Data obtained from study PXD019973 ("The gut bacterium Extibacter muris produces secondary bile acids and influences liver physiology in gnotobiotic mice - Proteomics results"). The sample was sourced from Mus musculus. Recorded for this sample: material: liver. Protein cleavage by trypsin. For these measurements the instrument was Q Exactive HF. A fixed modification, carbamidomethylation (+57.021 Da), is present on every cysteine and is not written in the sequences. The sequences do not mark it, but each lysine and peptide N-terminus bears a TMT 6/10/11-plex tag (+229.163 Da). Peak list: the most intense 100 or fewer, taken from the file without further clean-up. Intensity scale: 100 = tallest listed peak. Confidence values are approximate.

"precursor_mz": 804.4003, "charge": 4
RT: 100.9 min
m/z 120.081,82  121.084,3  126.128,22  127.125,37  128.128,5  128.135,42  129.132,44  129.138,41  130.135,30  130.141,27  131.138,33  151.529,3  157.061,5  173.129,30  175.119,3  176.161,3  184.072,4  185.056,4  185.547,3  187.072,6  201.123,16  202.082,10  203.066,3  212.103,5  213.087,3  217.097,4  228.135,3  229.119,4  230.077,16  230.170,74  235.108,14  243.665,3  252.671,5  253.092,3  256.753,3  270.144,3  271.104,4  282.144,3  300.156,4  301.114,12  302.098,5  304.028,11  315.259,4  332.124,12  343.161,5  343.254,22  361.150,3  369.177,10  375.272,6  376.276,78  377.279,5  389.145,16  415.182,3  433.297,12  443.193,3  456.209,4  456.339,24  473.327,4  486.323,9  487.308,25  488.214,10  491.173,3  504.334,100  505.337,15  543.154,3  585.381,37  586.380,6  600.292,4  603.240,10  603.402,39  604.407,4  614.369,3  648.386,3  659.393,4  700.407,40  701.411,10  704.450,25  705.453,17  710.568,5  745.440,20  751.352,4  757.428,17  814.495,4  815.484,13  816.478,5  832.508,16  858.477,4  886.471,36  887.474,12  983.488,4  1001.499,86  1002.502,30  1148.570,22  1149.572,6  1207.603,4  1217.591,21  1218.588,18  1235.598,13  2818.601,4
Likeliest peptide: LLEDGEDFSLNDALDSSNSMQTVQK (prob. 99%)
Modified residues: only the fixed ones | Chemical formula: C130[13C]8H222N32[15N]2O51S | Theoretical neutral mass: 3213.5753 Da | Error: -1.0 ppm | Backbone bonds with an ion: 14 of 24 | Protein's organism: Mus musculus | Precursor neutral mass: 3213.572 Da | Residues whose order the peaks leave open: L10-M20
Assigned peaks:
120.08: Imm-F
121.08: Imm-F M+1
126.13: reporter
127.13: reporter
128.13: reporter
128.14: reporter
129.13: reporter
129.14: reporter
130.14: reporter
130.14: reporter
131.14: reporter
173.13: internal-SL-CO
184.07: internal-SN-H2O
185.06: internal-DS-H2O
187.07: internal-GE
201.12: internal-SL
202.08: internal-SN
203.07: internal-DS
217.10: internal-FS-H2O
228.14: internal-LN
229.12: internal-LD
230.08: internal-ND
230.17: whole tag
235.11: internal-FS
252.67: y2^2
300.16: internal-DAL
301.11: internal-NDA
302.10: internal-EDG
315.26: a1
343.16: internal-LND
343.25: b1
376.28: y1
377.28: y1 M+1
415.18: internal-LEDG
456.34: b2
486.32: y2-H2O
487.31: y2-NH3
504.33: y2
505.34: y2 M+1
585.38: b3
586.38: b3 M+1
603.40: y3
604.41: y3 M+1
700.41: b4
701.41: b4 M+1
704.45: y4
705.45: y4 M+1
757.43: b5
814.50: y5-H2O
815.48: y5-NH3
832.51: y5
858.48: a6
886.47: b6
887.47: b6 M+1
983.49: b7-H2O
1001.50: b7
1002.50: b7 M+1
1148.57: b8
1149.57: b8 M+1
1207.60: a9
1217.59: b9-H2O
1218.59: b9-H2O M+1
1235.60: b9